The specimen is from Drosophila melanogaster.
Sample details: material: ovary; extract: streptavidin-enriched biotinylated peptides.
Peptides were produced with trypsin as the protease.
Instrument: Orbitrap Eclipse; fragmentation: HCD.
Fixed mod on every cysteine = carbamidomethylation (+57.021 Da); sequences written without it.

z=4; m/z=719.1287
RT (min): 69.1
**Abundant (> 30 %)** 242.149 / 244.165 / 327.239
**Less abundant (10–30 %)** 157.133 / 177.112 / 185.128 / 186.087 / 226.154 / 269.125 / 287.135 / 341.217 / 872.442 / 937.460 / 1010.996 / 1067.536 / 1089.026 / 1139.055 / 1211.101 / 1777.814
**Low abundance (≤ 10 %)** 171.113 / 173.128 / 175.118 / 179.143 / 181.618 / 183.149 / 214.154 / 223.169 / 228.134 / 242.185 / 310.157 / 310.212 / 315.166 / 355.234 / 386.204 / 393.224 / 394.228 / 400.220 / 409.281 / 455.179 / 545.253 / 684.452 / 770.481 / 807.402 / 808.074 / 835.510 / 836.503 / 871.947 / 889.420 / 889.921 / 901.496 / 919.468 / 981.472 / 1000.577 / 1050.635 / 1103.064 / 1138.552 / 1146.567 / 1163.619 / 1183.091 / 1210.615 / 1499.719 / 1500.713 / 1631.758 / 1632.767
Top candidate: LAGIVGASAIFMGAYCKYVLKDVSDPK (confidence 99%)
PTMs: only the fixed ones
Theoretical neutral mass: 2872.4867 Da
Mass error: -0.4 ppm
Cleavages seen: 14 of 26
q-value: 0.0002
Precursor neutral mass: 2872.486 Da
Ion assignments:
m/z 157.133: a2
m/z 171.113: int(GI)
m/z 185.128: b2
m/z 214.154: a3
m/z 226.154: y2-H2O
m/z 228.134: int(VGA)
m/z 242.149: b3
m/z 242.185: int(LK)
m/z 244.165: y2
m/z 287.135: int(GASA)
m/z 315.166: int(VGAS)
m/z 327.239: a4
m/z 341.217: int(AGIV)
m/z 355.234: b4
m/z 807.402: y22+++
m/z 835.510: b10-H2O
m/z 871.947: y15++
m/z 872.442: y15++ isotope
m/z 901.496: y8
m/z 937.460: b18++
m/z 1000.577: b11
m/z 1010.996: y17++
m/z 1067.536: y18++
m/z 1103.064: y19++
m/z 1146.567: y20++
m/z 1163.619: y10
m/z 1210.615: y22++